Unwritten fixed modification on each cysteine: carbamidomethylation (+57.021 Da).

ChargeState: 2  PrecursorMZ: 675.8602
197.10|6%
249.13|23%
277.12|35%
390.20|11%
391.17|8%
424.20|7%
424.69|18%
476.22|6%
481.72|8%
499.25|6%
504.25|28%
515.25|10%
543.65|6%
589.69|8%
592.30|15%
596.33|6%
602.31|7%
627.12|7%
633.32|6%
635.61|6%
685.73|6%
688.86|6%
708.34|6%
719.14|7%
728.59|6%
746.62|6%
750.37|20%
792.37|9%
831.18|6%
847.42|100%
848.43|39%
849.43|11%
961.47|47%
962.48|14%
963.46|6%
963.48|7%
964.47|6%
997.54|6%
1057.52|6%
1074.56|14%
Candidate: IYINPGTGVGGFR, probability 0.90
Chemical formula: C62H95N17O17; Calculated monoisotopic mass: 1349.7092 Da; Precursor error: -2.5 ppm; Matched intensity: 68%; Backbone bonds with an ion: 5 of 12; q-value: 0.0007; Protein match: 40S small subunit ribosomal protein eS19 (A0A7L5NZT1); Position in protein: 67-79; Order not fixed by the main ion series: I1-Y2, G6-T7, G8-R13
Annotation: 249.13: a2; 277.12: b2; 390.20: b3; 424.69: y9²⁺; 476.22: a4; 504.25: b4; 592.30: y6; 750.37: y8; 847.42: y9; 848.43: y9 M+1; 961.47: y10; 962.48: y10 M+1; 1057.52: y11-NH3; 1074.56: y11

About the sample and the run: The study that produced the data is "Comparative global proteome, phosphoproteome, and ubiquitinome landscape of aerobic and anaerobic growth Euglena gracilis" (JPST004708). The biological source of the sample is Euglena gracilis. Sample conditions: strain: NIES-48; material: cells; treatment: anaerobic (sealed, dark, no shaking, 2 days); medium: nitrogen-free modified Cramer-Myers medium pH 3.5; extract: K-epsilon-GG ubiquitin remnant peptide enrichment; method: timsTOF HT, 60 min gradient, DDA. The digest was prepared with trypsin. Fragment m/z values are accurate only to about 0.5.